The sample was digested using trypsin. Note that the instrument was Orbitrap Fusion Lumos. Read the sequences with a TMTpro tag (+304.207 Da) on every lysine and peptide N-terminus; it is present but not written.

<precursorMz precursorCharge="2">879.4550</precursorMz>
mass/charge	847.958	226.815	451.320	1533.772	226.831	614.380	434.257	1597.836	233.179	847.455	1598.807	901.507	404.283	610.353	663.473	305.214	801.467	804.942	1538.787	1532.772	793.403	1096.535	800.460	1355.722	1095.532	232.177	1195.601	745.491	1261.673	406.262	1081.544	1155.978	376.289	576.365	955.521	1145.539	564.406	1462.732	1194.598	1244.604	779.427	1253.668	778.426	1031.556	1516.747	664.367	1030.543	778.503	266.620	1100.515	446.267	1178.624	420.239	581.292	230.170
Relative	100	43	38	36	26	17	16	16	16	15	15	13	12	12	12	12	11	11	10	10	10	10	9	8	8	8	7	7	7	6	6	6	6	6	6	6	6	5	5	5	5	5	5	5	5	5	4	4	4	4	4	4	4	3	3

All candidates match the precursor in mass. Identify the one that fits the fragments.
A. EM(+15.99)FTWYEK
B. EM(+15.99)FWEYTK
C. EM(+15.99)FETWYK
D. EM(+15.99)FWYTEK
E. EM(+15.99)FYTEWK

C, that is, EM(+15.99)FETWYK.

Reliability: 0.99
Ions assigned:
- 305.21: whole tag
- 406.26: a1
- 434.26: b1
- 451.32: y1
- 581.29: b2
- 614.38: y2
- 793.40: b4-CH4SO
- 800.46: y3
- 847.46: precursor-CH4SO++
- 901.51: y4
- 1030.54: y5
Apparently also in the isolation window: VTASDAMDVIK, 2+, precursor 879.50. Ions: y2 564.41, b3 576.37, y3 663.47, b5 778.43, b8 1095.53, b9 1194.60, y9 1253.67